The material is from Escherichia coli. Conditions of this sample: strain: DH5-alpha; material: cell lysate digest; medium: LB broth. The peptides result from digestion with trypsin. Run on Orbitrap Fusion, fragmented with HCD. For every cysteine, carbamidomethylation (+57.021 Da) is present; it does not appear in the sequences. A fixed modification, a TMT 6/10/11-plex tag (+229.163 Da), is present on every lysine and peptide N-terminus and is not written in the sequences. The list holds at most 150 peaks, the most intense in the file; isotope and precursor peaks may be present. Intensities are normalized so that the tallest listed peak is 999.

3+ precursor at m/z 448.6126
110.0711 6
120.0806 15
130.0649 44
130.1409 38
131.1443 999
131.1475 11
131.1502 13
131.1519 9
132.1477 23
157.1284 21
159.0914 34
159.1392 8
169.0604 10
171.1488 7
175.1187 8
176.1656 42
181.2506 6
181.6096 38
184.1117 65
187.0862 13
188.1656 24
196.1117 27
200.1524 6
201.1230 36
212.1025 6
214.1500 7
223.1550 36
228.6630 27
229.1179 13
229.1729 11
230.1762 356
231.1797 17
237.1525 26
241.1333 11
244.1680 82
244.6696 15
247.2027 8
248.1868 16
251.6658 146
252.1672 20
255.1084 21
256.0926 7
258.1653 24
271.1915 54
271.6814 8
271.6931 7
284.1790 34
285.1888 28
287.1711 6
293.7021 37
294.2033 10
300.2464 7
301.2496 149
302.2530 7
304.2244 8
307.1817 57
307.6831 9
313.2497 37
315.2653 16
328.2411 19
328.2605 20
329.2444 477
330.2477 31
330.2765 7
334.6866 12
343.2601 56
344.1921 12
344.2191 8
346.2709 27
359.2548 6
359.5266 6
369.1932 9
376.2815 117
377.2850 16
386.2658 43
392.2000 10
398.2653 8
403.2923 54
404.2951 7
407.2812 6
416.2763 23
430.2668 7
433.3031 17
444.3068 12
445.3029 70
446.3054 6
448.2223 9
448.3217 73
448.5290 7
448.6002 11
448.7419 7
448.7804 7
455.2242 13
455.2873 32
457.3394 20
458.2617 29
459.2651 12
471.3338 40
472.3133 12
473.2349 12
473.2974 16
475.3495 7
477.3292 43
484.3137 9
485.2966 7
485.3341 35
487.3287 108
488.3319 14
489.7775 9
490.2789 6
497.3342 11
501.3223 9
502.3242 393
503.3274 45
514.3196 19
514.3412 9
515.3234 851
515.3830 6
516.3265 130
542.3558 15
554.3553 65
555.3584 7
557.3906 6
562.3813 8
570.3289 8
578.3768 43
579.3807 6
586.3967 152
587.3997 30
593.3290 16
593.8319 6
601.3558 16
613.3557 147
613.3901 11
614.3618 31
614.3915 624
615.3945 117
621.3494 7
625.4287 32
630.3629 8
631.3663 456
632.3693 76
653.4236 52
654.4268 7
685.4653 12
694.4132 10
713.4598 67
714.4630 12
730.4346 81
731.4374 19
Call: VWVVEGS(-18.01)K
Confidence: probable, 90%
Molecular formula: C58[13C]8H104N12[15N]2O15
Precursor error: +10.8 ppm
Bond coverage: 7 of 7
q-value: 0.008
Protein match: Large ribosomal subunit protein bL19 (rplS, P0A7K8)
Location: 30-37
Observed mass: 1342.816 Da
Residues the ladder does not order: none
Interpreted peaks:
131.14 → reporter ion
515.32 → b2
614.39 → b3
329.24 → b1
631.37 → y4
502.32 → y3
586.40 → a3
301.25 → a1
613.36 → y4-18
251.67 → y3^2+
516.33 → b2 iso1
376.28 → y1
615.39 → b3 iso1
487.33 → a2
730.43 → y5
632.37 → y4 iso1
445.30 → y2
713.46 → b4
307.18 → y4-18^2+
503.33 → y3 iso1
130.14 → reporter ion
223.16 → y2^2+
159.09 → Imm-W
330.25 → b1 iso1
614.36 → y4-18 iso1
587.40 → a3 iso1
252.17 → y3^2+ iso1
731.44 → y5 iso1
377.29 → y1 iso1
488.33 → a2 iso1
131.15 → reporter ion
714.46 → b4 iso1
685.47 → a4
131.15 → reporter ion
131.15 → reporter ion
484.31 → y3-18
307.68 → y4-18^2+ iso1
485.30 → y3-17
214.15 → y2-18^2+
302.25 → a1 iso1
446.31 → y2 iso1
359.25 → y1-17